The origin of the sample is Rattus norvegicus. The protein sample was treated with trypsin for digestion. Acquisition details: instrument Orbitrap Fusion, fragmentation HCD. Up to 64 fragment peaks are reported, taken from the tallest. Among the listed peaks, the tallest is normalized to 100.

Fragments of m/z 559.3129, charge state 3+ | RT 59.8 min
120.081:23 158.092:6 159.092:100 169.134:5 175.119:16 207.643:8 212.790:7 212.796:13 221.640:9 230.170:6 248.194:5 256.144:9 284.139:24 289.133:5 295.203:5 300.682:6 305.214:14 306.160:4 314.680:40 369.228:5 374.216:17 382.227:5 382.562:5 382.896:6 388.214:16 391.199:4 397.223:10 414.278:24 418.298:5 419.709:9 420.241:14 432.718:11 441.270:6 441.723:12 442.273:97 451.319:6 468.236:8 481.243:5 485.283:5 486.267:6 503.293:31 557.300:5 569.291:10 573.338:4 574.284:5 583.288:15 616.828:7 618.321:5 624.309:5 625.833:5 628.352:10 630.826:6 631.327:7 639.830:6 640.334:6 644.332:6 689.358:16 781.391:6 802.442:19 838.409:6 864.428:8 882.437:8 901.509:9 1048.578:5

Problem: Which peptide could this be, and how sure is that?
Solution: (+304.21)-HWFVLADQSLR (99%)

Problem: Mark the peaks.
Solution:
m/z 175.119: y1
m/z 503.293: y4
m/z 618.321: y5
m/z 689.358: y6
m/z 802.442: y7
m/z 901.509: y8
m/z 1048.578: y9
m/z 442.273: b1
m/z 221.640: b1++
m/z 628.352: b2
m/z 314.680: b2++
m/z 388.214: b3++
m/z 158.092: y1-NH3
m/z 485.283: y4-H2O
m/z 486.267: y4-NH3
m/z 414.278: a1
m/z 120.081: immonium F
m/z 159.092: immonium W
m/z 305.214: intact tag

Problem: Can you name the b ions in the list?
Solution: b1, b2 and b3.